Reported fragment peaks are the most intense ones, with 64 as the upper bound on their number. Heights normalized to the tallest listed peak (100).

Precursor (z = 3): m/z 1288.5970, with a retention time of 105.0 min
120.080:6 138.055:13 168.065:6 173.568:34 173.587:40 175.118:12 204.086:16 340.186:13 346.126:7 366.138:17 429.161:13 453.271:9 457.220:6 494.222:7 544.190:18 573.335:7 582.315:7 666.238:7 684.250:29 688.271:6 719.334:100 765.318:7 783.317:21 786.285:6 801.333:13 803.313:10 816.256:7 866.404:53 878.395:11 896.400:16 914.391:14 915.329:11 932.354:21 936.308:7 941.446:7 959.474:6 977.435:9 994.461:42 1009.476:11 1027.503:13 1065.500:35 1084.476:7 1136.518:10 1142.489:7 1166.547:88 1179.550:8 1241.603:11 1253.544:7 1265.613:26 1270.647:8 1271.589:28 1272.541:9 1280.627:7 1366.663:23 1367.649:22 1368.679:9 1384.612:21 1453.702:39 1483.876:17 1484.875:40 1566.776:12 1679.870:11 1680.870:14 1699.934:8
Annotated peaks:
mz,ion
120.080,immonium F
175.118,y1
340.186,int. EPI
346.126,int. TED
429.161,int. PSED
453.271,int. PIEI
494.222,y4
544.190,int. PSEDD
719.334,y7
786.285,b7-NH3
803.313,b7
866.404,y8
915.329,b8-NH3
932.354,b8
977.435,y9-NH3
994.461,y9
1065.500,y10
1142.489,b10
1166.547,y11
1265.613,y12
1366.663,y13
1384.612,b12
1453.702,y14
1566.776,y15
1679.870,y16
1680.870,y16 isotope
Ranking:
#1 VTEDENDEPIEIPSEDDGTVLLSTVTAQFPGAC[Methylthio]GLR	0.90
Precursor mass error: -1.9 ppm; Explained intensity: 55%; Bonds covered: 16 of 35; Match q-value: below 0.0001; From protein: TAR DNA-binding protein 43 (Tardbp, Q921F2); Position in protein: 7-42; Organism: Mus musculus; Measured neutral mass: 3862.769 Da

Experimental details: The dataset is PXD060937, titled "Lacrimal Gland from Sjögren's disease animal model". In terms of species, the sample is from Mus musculus. Sample details: material: lacrimal gland; strain: BALB/c; health: healthy control; time: 38 weeks of age; extract: urea lysate, S-Trap tryptic digest. Enzyme used for proteolysis: trypsin. For these measurements the instrument was Orbitrap Fusion ETD and fragmentation was done by HCD.